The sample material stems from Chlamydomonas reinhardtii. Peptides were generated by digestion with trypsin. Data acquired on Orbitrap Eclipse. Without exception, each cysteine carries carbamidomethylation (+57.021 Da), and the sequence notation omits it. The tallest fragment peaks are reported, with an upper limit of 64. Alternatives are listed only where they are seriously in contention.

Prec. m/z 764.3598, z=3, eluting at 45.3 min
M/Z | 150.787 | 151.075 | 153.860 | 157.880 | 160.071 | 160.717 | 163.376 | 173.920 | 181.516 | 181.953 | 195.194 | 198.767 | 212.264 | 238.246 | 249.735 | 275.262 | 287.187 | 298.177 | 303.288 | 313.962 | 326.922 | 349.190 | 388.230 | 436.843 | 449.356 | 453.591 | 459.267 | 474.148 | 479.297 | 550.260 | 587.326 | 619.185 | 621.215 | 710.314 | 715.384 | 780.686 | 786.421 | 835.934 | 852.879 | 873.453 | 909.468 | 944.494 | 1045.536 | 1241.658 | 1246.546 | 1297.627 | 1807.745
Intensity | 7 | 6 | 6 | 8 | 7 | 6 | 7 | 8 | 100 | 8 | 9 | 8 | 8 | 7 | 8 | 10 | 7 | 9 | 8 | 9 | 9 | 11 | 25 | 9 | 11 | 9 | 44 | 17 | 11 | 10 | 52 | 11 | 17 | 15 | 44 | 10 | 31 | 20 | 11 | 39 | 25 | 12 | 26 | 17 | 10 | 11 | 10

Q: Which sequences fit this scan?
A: GDDDAFWDKPVTASAQQAAAAR
Confidence in the match: very strong

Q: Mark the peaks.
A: 587.326 = y6; 459.267 = y5; 715.384 = y7; 873.453 = y9; 786.421 = y8; 1045.536 = y11; 388.230 = y4; 909.468 = y17++; 835.934 = y16++; 474.148 = b5; 621.215 = b6; 1241.658 = y13; 944.494 = y10; 852.879 = b16++; 1246.546 = b11; 298.177 = internal-PVT

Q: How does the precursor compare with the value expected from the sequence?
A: Since the calculated m/z is 764.3611, the error works out to -1.7 ppm.

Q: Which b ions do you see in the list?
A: b5, b6, b11 and b16.